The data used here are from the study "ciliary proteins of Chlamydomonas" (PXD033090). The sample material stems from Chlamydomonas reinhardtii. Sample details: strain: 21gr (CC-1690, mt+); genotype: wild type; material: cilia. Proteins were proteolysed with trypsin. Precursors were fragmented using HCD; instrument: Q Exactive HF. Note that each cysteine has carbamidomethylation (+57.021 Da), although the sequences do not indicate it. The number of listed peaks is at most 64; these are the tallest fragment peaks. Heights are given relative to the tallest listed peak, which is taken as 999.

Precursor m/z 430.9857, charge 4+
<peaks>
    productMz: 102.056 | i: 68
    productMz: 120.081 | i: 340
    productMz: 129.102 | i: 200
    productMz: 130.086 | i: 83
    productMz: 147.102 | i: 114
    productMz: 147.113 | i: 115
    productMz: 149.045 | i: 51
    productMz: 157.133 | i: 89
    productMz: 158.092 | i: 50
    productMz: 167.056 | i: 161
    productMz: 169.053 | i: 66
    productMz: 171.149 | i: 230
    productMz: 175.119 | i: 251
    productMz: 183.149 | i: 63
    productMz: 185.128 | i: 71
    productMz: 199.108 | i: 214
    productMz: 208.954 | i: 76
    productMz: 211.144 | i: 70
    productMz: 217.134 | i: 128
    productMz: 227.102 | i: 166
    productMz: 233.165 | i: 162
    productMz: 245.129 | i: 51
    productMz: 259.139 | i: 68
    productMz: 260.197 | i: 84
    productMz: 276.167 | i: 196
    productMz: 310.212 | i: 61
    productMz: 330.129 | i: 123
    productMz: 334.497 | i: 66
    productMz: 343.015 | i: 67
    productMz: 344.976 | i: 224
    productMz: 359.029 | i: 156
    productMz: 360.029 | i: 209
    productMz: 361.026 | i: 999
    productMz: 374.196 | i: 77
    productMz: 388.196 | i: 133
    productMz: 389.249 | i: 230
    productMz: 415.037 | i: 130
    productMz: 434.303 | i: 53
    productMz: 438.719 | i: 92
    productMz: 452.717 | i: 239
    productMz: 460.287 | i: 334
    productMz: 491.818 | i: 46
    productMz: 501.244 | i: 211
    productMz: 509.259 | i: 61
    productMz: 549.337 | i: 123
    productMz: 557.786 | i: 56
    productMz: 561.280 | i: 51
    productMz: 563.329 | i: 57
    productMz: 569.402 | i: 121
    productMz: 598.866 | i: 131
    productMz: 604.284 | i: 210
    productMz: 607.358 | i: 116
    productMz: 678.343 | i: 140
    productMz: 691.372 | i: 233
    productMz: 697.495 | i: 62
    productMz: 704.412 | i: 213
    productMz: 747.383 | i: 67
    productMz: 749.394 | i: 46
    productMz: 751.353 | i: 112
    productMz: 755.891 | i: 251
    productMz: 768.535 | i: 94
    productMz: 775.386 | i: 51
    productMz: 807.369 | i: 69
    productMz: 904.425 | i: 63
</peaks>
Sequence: LPEASRPHEPFALTR
Confidence: almost certain, 99%
Close rivals: none
Error: +4.7 ppm
Bonds covered: 8 of 14
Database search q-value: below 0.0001
Protein's organism: Chlamydomonas reinhardtii
Peak identities: 102.056 = imm E; 120.081 = imm F; 158.092 = y1-NH3; 175.119 = y1; 183.149 = a2; 211.144 = b2; 259.139 = y2-NH3; 276.167 = y2; 389.249 = y3; 460.287 = y4; 509.259 = b9^2; 557.786 = b10^2; 607.358 = y5; 691.372 = y12^2; 704.412 = y6; 747.383 = y13-NH3^2; 755.891 = y13^2